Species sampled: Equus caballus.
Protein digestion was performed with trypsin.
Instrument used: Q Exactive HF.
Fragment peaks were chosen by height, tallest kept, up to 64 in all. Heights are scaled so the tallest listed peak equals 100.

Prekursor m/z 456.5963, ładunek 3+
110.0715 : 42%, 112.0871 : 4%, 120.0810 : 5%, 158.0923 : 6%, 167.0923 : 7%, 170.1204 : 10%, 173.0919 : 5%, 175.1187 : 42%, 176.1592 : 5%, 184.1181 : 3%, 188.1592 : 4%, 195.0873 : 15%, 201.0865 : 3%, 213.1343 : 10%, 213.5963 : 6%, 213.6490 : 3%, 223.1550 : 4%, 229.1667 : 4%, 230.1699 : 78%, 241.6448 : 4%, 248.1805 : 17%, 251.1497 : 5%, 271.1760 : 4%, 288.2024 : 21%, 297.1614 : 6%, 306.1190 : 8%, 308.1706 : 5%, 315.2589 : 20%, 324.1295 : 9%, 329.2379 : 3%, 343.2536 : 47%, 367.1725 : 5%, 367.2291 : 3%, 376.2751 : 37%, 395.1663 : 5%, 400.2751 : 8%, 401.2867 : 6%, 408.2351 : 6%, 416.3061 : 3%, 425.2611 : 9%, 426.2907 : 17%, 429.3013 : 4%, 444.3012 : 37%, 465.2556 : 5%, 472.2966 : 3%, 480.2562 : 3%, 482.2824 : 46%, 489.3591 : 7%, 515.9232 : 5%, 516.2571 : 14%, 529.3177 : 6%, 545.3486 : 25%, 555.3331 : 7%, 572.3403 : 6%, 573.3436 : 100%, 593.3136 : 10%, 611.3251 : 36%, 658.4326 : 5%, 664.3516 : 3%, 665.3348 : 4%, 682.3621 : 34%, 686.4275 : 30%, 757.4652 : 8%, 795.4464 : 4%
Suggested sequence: (+229.16)-ITELAEGHLR (0.99)
Elemental formula: C57[13C]4H103N16[15N]O18
Calculated mass: 1366.7772 Da
Precursor mass error: -7.4 ppm
Matched intensity: 82%
Bond coverage: 9 of 9
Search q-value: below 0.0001
From protein: Microtubule-associated protein (MAP4, A0A3Q2LJQ0)
Location: 1509-1518
Organism: Equus caballus
Measured neutral mass: 1366.767 Da
Stretches of unproven order: none
Fragment ions: y1 (175.1187); y2 (288.2024); y3 (425.2611); y3++ (213.1343); y4 (482.2824); y4++ (241.6448); y5 (611.3251); y6 (682.3621); y7 (795.4464); b1 (343.2536); b2 (444.3012); b3 (573.3436); b4 (686.4275); b5 (757.4652); y1-NH3 (158.0923); y2-NH3 (271.1760); y3-NH3 (408.2351); y4-NH3 (465.2556); y5-H2O (593.3136); y5-H2O++ (297.1614); y6-H2O (664.3516); y6-NH3 (665.3348); b2-H2O (426.2907); b3-H2O (555.3331); a1 (315.2589); a2 (416.3061); a3 (545.3486); a4 (658.4326); internal-GH-CO (167.0923); internal-AE-CO (173.0919); internal-GH (195.0873); internal-AE (201.0865); internal-HL-CO (223.1550); internal-HL (251.1497); internal-EGH-H2O (306.1190); internal-GHL (308.1706); internal-EGH (324.1295); internal-AEGH (395.1663); imm. H (110.0715); imm. R-NH3 (112.0871); cleaved tag (230.1699)